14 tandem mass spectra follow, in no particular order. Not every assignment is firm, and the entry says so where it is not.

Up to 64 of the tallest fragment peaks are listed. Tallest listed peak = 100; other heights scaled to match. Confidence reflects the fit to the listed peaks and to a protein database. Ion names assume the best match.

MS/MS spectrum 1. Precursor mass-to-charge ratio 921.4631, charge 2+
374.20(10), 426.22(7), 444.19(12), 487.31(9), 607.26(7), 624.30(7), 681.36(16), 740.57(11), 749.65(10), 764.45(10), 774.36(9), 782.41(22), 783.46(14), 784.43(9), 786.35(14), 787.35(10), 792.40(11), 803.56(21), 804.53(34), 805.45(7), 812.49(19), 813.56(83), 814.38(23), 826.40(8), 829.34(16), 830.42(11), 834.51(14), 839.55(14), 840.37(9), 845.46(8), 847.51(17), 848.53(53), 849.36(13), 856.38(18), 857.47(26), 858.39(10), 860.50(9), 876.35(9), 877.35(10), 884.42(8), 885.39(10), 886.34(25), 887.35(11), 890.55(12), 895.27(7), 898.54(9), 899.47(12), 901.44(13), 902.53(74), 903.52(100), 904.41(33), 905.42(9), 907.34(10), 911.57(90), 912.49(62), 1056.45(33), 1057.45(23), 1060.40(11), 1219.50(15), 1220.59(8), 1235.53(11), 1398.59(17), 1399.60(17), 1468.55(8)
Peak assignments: no ion series assigned
Top hit: unidentified

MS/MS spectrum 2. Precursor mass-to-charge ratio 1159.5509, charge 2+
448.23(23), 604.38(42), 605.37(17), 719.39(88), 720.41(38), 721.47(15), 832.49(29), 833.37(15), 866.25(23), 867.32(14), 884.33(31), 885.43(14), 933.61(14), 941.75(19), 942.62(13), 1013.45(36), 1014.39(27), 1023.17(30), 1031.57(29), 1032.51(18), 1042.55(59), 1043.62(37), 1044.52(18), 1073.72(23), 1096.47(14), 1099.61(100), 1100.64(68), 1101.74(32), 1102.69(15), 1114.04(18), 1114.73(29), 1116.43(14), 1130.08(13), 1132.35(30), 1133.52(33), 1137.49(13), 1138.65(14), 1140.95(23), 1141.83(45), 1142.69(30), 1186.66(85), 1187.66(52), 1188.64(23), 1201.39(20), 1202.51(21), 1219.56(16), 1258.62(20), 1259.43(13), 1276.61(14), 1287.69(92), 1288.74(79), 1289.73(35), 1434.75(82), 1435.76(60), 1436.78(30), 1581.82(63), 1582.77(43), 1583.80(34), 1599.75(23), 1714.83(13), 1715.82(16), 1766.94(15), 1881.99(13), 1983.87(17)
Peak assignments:
448.23	y4
604.38	y6
605.37	y6 iso1
719.39	y7
720.41	y7 iso1
832.49	y8
833.37	y8 iso1
866.25	b8-H2O
884.33	b8
885.43	b8 iso1
941.75	y18++
1013.45	b9-H2O
1023.17	y19++
1031.57	b9
1032.51	b9 iso1
1042.55	y10
1043.62	y10 iso1
1073.72	y20++
1099.61	y11
1100.64	y11 iso1
1132.35	b10
1186.66	y12
1187.66	y12 iso1
1201.39	b11-H2O
1202.51	b11-NH3
1219.56	b11
1276.61	b12
1287.69	y13
1288.74	y13 iso1
1434.75	y14
1435.76	y14 iso1
1581.82	y15
1582.77	y15 iso1
1599.75	b15
1714.83	b16
1715.82	b16 iso1
1766.94	y17
1881.99	y18
1983.87	b19
Top hit: GDTYN[Deamidated]GQFFTSGPLIDGVLGMK 0.95
PTMs: deamidation on N5
Precursor error: -2.8 ppm

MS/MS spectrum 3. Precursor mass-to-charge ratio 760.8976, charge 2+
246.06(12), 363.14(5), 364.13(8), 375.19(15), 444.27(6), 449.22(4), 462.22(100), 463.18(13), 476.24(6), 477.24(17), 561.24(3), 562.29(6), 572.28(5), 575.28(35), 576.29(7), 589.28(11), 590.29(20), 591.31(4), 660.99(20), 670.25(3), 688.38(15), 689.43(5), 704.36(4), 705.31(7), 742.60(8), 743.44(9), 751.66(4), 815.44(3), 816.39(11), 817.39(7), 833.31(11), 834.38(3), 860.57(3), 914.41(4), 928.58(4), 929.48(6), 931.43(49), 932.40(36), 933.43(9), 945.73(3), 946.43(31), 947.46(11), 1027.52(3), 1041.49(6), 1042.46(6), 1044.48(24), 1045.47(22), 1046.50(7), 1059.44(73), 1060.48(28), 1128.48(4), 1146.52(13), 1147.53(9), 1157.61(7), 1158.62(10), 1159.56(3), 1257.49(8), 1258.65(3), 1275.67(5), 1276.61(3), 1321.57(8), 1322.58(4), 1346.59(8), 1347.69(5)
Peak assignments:
246.06	y2
363.14	b3
375.19	y3
462.22	y4
463.18	y4 iso1
476.24	b4
561.24	a5
572.28	b5-NH3
575.28	y5
576.29	y5 iso1
589.28	b5
670.25	y6-H2O
688.38	y6
689.43	y6 iso1
704.36	b6
815.44	b7-H2O
816.39	b7-NH3
833.31	b7
834.38	b7 iso1
914.41	y8-H2O
929.48	b8-NH3
932.40	y8
933.43	y8 iso1
946.43	b8
947.46	b8 iso1
1027.52	y9-H2O
1041.49	b9-H2O
1045.47	y9
1046.50	y9 iso1
1059.44	b9
1060.48	b9 iso1
1128.48	b10-H2O
1146.52	b10
1147.53	b10 iso1
1158.62	y10
1159.56	y10 iso1
1257.49	b11-H2O
1275.67	b11
1276.61	b11 iso1
1321.57	y11
1322.58	y11 iso1
1346.59	b12
1347.69	b12 iso1
Top hit: AQYLIDQ[Deamidated]LLSEAR 0.60 / AQ[Deamidated]YLIDQLLSEAR 0.35
Localization is not certain.

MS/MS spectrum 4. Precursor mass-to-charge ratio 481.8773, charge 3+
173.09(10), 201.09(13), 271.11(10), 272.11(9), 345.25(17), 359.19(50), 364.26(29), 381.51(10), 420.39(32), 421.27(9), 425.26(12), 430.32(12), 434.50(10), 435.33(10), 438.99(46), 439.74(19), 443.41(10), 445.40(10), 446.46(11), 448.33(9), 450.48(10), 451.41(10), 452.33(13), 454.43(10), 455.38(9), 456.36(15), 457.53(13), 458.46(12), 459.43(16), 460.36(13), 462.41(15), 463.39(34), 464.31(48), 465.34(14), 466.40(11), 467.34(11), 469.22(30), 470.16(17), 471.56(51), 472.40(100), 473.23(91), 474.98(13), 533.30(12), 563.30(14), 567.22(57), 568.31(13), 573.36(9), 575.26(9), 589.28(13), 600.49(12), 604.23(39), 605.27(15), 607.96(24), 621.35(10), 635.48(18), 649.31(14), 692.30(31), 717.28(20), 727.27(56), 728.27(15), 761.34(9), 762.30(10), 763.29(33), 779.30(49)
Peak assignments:
359.19	b6++
364.26	y6++
438.99	b7++
456.36	y8++
563.30	b9++
567.22	y5
568.31	y5 iso1
604.23	b5
605.27	b5 iso1
649.31	b11++
717.28	b6
727.27	y6
728.27	y6 iso1
Top hit: DKEC[Carbamidomethyl]ALC[Carbamidomethyl]FTN[Deamidated]GK 0.95
PTMs: carbamidomethylation on C4, carbamidomethylation on C7 and deamidation on N10
Precursor error: -4.8 ppm

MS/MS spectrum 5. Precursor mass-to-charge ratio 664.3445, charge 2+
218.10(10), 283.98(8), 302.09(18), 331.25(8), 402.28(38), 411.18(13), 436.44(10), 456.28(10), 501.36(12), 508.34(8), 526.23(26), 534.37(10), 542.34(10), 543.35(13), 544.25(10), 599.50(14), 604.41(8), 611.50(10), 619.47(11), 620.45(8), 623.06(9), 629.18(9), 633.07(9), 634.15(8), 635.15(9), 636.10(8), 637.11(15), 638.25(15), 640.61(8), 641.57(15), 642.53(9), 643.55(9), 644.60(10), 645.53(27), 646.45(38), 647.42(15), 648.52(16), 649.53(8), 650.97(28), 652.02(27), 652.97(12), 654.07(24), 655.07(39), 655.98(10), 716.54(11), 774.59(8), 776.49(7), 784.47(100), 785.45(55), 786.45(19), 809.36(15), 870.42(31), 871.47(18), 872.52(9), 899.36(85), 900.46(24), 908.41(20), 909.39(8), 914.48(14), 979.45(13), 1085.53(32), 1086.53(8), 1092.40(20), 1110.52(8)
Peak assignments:
218.10	y2
331.25	y3
402.28	y4
411.18	b4-H2O
501.36	y5
526.23	b5-H2O
543.35	y10++
544.25	b5
655.07	precursor-H2O++
784.47	y7
785.45	y7 iso1
809.36	b7-H2O
899.36	y8
900.46	y8 iso1
908.41	b8-H2O
979.45	b9-H2O
1085.53	y10
1086.53	y10 iso1
1110.52	b10
Top hit: Q[Deamidated]LGEDPWVAIAK 0.99
PTMs: deamidation on Q1
Precursor error: -5.7 ppm

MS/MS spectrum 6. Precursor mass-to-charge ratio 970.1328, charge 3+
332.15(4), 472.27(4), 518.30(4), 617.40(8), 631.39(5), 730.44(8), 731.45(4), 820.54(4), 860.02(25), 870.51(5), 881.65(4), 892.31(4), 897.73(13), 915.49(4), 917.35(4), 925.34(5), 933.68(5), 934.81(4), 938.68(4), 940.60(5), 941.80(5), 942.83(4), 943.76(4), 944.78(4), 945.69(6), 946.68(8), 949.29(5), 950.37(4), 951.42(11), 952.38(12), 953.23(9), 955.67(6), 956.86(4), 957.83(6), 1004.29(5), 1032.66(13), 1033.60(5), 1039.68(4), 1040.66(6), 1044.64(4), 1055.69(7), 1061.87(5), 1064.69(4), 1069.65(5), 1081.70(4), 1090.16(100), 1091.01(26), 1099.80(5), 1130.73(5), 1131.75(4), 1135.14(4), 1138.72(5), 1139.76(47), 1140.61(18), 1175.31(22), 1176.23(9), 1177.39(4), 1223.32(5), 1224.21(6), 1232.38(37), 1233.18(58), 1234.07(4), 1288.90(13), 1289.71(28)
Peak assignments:
332.15	b3
472.27	y4
631.39	b6
730.44	b7
731.45	b7 iso1
860.02	y23+++
897.73	y24+++
940.60	b18++
946.68	y16++
1032.66	y18++
1090.16	y19++
1139.76	y20++
1175.31	y21++
1232.38	y22++
1288.90	y23++
Top hit: FAIIDAVN[Deamidated]GDEYLSGLAEC[Carbamidomethyl]FHLPEAR 0.40

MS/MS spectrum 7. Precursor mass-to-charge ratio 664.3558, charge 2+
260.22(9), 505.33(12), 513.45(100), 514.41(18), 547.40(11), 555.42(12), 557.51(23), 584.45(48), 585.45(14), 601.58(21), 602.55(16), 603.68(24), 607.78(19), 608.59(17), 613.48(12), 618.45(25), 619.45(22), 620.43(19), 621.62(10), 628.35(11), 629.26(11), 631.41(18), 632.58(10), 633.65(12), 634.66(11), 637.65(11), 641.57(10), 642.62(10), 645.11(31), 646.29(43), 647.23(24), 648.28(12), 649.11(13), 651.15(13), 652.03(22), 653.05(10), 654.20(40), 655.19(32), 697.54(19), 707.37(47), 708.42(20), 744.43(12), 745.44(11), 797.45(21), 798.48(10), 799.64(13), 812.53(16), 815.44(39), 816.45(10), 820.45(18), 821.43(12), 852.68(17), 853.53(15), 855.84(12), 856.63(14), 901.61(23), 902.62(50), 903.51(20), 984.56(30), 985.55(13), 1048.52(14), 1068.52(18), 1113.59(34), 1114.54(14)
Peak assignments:
260.22	y2
513.45	y5
514.41	y5 iso1
557.51	y11++
584.45	y6
585.45	y6 iso1
631.41	b6
632.58	b6 iso1
697.54	y7
744.43	b7
797.45	b8-H2O
798.48	b8-H2O iso1
812.53	y8
815.44	b8
816.45	b8 iso1
984.56	y10
985.55	y10 iso1
1068.52	b11
1113.59	y11
1114.54	y11 iso1
Top hit: ITQ[Deamidated]GDDLAPGVLK 0.98
PTMs: deamidation on Q3
Precursor error: -4.6 ppm

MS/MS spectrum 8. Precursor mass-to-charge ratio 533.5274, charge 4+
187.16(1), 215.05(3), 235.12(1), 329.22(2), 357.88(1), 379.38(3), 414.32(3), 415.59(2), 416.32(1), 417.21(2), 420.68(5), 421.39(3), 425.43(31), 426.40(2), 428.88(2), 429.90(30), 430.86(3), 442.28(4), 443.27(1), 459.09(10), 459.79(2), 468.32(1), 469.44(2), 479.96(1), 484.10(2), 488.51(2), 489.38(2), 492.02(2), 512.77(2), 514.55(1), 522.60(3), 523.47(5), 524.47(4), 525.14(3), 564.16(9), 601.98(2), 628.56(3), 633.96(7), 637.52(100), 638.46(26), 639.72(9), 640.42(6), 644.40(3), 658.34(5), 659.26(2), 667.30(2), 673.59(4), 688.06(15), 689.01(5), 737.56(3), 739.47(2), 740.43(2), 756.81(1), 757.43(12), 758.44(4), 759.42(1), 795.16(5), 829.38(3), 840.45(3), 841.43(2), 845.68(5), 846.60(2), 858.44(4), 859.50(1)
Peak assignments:
215.05	b2
425.43	y11+++
429.90	b8++
442.28	b4
443.27	b4 iso1
459.09	y12+++
564.16	y15+++
637.52	y11++
639.72	y17+++
658.34	b6
659.26	b6 iso1
688.06	y12++
737.56	y13++
740.43	b7-NH3
757.43	b7
758.44	b7 iso1
795.16	y14++
829.38	y7
840.45	b8-H2O
845.68	y15++
858.44	b8
859.50	b8 iso1
Top hit: ITNITDVTPIPHN[Deamidated]GC[Carbamidomethyl]RPPK 0.90
PTMs: deamidation on N13 and carbamidomethylation on C15
Precursor error: -4.1 ppm

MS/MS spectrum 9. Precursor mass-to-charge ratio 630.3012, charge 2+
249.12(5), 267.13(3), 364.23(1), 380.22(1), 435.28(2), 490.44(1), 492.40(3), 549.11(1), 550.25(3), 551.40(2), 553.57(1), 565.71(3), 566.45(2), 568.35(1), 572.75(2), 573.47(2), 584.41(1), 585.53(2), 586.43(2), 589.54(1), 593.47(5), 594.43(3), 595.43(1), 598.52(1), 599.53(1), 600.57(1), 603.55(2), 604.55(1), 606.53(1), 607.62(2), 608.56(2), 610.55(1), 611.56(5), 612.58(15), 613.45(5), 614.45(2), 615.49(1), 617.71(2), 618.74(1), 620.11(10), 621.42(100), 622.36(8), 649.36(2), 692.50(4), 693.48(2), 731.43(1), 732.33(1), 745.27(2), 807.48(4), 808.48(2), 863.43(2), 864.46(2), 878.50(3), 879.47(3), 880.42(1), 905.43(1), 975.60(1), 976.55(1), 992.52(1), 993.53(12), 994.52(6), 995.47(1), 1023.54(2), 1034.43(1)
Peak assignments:
249.12	b2-H2O
267.13	b2
492.40	y4
550.25	b5-H2O
551.40	b5-H2O iso1
593.47	y5
621.42	precursor-H2O++
649.36	b6-H2O
692.50	y6
693.48	y6 iso1
807.48	y7
808.48	y7 iso1
878.50	y8
993.53	y9
994.52	y9 iso1
Top hit: EHN[Deamidated]ADVTGFIR 0.95
PTMs: deamidation on N3
Precursor error: -5.1 ppm

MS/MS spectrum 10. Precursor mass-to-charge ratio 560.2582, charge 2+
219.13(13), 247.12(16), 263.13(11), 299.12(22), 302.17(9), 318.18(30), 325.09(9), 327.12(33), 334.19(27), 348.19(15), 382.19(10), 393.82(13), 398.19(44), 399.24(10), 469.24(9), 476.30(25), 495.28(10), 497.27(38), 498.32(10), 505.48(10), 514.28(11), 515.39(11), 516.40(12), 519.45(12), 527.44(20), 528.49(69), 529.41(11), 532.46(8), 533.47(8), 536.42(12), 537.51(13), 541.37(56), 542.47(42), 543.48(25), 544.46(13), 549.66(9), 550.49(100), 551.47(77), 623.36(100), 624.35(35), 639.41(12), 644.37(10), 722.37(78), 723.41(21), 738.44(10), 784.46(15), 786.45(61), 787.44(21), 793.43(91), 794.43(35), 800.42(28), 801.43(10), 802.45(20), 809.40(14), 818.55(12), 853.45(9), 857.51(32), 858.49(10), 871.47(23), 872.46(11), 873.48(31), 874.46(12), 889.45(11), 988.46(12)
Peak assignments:
299.12	a2
327.12	b2
348.19	y4
398.19	b3
399.24	b3 iso1
469.24	a4
476.30	y5
497.27	b4
498.32	b4 iso1
623.36	y6
624.35	y6 iso1
644.37	b5
722.37	y7
723.41	y7 iso1
793.43	y8
794.43	y8 iso1
Top hit: M[Dioxidation]YAVFQSGGK 0.85
PTMs: dioxidation on M1
Precursor error: -4.3 ppm

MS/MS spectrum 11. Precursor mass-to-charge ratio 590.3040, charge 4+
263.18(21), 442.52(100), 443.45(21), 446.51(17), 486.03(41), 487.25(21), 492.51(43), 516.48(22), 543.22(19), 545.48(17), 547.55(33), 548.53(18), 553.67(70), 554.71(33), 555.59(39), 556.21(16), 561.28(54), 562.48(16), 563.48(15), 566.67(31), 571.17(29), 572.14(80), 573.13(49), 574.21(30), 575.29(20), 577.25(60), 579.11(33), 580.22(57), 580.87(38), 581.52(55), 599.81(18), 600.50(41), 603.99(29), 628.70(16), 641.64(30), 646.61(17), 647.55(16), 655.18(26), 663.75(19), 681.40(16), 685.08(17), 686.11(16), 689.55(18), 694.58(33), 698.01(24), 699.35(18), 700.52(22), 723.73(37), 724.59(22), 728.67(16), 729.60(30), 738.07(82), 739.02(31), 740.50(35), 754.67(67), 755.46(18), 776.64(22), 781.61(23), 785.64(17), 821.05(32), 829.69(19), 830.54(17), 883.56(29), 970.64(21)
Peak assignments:
442.52	y8++
486.03	y9++
516.48	b9++
580.22	b10++
599.81	y11++
600.50	y5
628.70	b11++
663.75	y12++
681.40	y6-H2O
694.58	b12++
699.35	y6
738.07	b13++
883.56	y8
970.64	y9 or y17++
Top hit: GNDMISHLYQPMSPSVLNLIK picked at isotope +1 0.99
PTMs: none

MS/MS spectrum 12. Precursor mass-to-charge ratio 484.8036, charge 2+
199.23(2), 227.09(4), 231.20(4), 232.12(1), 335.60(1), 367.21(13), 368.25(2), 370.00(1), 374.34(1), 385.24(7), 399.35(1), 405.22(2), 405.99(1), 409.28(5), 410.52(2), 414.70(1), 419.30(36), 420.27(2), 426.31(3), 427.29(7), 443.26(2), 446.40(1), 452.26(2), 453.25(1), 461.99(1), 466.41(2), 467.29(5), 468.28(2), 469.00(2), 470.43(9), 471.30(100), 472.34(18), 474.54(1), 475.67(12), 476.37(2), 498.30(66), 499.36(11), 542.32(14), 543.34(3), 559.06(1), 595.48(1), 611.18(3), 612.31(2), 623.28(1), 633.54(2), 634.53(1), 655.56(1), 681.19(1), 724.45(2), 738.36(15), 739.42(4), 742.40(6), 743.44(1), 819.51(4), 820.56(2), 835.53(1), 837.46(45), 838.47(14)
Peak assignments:
227.09	b2
231.20	y2
409.28	b4-H2O
427.29	b4
471.30	y4
472.34	y4 iso1
475.67	precursor-H2O++
498.30	b5
499.36	b5 iso1
542.32	y5
543.34	y5 iso1
738.36	b7
739.42	b7 iso1
742.40	y7
743.44	y7 iso1
819.51	b8-H2O
820.56	b8-H2O iso1
837.46	b8
838.47	b8 iso1
Top hit: IISLAPE[Methyl]VL 0.90
PTMs: methylation on E7
Precursor error: -2.8 ppm

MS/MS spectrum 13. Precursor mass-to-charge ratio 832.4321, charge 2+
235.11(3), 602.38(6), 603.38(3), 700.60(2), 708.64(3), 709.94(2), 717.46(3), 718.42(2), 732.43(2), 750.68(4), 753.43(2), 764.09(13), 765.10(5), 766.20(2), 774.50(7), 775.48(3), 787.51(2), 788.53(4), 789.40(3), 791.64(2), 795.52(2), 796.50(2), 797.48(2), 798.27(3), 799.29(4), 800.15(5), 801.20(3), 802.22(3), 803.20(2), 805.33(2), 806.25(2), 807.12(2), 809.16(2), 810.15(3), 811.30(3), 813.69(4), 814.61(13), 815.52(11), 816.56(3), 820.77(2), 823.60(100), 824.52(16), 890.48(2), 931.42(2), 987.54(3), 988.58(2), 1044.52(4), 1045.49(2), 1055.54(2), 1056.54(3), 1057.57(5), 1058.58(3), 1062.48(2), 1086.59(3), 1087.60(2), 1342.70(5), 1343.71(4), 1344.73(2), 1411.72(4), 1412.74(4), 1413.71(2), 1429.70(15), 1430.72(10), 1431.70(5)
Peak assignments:
235.11	b2
602.38	y5
603.38	y5 iso1
717.46	y6
764.09	y14++
823.60	precursor-H2O++
890.48	b8
987.54	y9
988.58	y9 iso1
1044.52	b10-H2O
1062.48	b10
1086.59	y10
1087.60	y10 iso1
1342.70	y12
1343.71	y12 iso1
1411.72	y13-H2O
1429.70	y13
1430.72	y13 iso1
Top hit: HPSE[Methyl]IVNVGDEINVK 0.85
PTMs: methylation on E4
Precursor error: -4.8 ppm

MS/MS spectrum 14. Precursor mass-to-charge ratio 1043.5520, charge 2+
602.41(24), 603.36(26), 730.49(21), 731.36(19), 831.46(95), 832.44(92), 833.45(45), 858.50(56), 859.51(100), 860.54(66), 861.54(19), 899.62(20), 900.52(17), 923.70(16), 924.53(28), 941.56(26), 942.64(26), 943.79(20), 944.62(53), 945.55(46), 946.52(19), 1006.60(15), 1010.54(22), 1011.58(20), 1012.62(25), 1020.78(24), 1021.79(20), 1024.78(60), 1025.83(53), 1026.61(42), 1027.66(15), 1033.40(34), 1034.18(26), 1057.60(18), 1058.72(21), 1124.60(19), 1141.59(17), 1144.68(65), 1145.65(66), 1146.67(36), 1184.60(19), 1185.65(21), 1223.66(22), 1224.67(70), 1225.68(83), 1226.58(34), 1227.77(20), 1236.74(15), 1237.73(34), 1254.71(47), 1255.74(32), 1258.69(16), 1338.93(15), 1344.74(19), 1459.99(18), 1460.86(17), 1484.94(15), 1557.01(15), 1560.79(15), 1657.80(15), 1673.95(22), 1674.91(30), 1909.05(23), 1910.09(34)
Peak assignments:
602.41	y5
730.49	y13++
731.36	y6
924.53	b9-NH3
941.56	b9
945.55	y8
946.52	y8 iso1
1010.54	b10-H2O
1058.72	y9
1124.60	b11-NH3
1141.59	b11
1145.65	y10
1146.67	y10 iso1
1236.74	b12-H2O
1237.73	b12-NH3
1254.71	b12
1255.74	b12 iso1
1258.69	y11
1484.94	b14
1560.79	y14
1657.80	y15-NH3
1674.91	y15
Top hit: AQVINTNSLSLLTQ[Deamidated]NNLNK 0.80 / AQVINTNSLSLITQ[Deamidated]NNINK 0.10
Leucine and isoleucine cannot be told apart here.

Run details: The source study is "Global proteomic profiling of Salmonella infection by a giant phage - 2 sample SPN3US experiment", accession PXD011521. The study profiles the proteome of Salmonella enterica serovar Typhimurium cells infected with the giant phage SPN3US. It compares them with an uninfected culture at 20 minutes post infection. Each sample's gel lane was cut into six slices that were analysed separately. Protein digestion was performed with trypsin. Data were collected on LTQ Orbitrap Velos. Fragment tolerance: 0.5 m/z.